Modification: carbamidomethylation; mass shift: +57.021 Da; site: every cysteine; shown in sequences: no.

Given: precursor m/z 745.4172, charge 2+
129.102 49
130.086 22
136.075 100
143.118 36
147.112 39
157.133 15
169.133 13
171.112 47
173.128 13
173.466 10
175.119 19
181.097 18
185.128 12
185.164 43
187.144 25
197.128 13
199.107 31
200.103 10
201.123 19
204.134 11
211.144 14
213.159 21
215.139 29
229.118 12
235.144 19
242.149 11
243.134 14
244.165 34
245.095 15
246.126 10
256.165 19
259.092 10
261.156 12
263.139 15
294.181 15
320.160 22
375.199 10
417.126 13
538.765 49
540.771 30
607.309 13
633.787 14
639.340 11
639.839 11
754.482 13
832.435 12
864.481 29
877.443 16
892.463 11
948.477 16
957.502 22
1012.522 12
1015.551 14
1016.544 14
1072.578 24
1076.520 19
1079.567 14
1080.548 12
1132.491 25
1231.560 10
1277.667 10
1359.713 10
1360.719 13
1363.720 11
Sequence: VIPTTNPTSTAIFK, probability 85% / anything else, probability 15%
Mods: none; Formula: C68H112N16O21; Calculated mass: 1488.8188 Da; Backbone bonds with an ion: 6 of 13; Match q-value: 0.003; Precursor neutral mass: 1488.820 Da; Cleavage: one end was not made by the enzyme
Peak labels:
* 147.112 = y1
* 294.181 = y2
* 864.481 = y8
* 1079.567 = y10
* 1277.667 = y12
* 639.340 = y12(2+)
* 213.159 = b2
* 1012.522 = b10
* 129.102 = y1-18
* 130.086 = y1-17
* 185.164 = a2
* 639.839 = y12(2+) isotope

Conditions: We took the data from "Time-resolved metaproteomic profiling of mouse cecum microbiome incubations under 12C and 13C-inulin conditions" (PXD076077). Proteolysis: trypsin. Instrument and fragmentation method: Orbitrap Fusion, HCD.